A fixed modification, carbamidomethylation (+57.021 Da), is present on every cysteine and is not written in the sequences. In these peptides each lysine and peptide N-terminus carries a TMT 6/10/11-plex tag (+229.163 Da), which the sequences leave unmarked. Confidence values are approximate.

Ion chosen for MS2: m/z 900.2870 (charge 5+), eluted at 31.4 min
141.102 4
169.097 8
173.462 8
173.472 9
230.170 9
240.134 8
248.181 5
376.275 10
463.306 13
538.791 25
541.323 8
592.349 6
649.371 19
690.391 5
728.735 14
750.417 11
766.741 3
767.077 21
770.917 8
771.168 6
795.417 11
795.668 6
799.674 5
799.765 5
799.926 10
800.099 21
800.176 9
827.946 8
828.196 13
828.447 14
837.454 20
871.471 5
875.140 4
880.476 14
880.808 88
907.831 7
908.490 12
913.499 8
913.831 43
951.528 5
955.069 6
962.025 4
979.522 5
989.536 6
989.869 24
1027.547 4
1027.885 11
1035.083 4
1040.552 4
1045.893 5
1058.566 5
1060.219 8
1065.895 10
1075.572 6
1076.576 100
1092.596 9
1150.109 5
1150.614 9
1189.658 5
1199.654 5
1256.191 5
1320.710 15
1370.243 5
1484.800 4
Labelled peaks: {"y1": 376.275, "y2": 463.306, "y3": 592.349, "y4": 649.371, "y5": 750.417, "y6": 837.454, "y7": 908.490, "y8": 979.522, "y9": 1076.576, "y9 2+": 538.791, "y10": 1189.658, "b5 2+": 541.323, "b10 2+": 955.069, "b11 2+": 1035.083, "b11 3+": 690.391, "b12 2+": 1092.596, "b12 3+": 728.735, "b13 2+": 1150.109, "b13 3+": 767.077, "b14 2+": 1199.654, "b14 3+": 800.099, "b15 2+": 1256.191, "b16 2+": 1320.710, "b16 3+": 880.808, "b17 2+": 1370.243, "b17 3+": 913.831, "b18 3+": 951.528, "b19 3+": 989.869, "b20 3+": 1027.885, "b21 3+": 1065.895, "y9-H2O": 1058.566, "internal-PA-CO": 141.102, "internal-PA": 169.097, "internal-PAA": 240.134, "intact tag": 230.170, "b13 2+ 13C": 1150.614}
Best match: HKIEDELEKVCN[Deamidated]DVLEVLDNNLIPAASTGESK (very strong, 98%)
Chemical formula: C184[13C]16H330N44[15N]4O65S
Precursor mass error: -3.2 ppm
Explained intensity: 74%
Bond coverage: 23 of 31
Source protein: 14-3-3 domain-containing protein (CTHT_0054160, G0SBN0)
Residues: 88-119
Organism: Chaetomium thermophilum

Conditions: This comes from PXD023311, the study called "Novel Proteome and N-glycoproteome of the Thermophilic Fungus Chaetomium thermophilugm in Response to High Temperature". The sample was taken from Thermochaetoides thermophila. The sample: strain: CGMCC 3.17990; material: mycelium; medium: CCM medium; time: 3 days growth; temperature: 30, 50 and 55 °C mixed in one TMT set; fraction: 12. Peptides were produced with trypsin as the protease. The instrument was Q Exactive Plus, and the fragmentation method was HCD.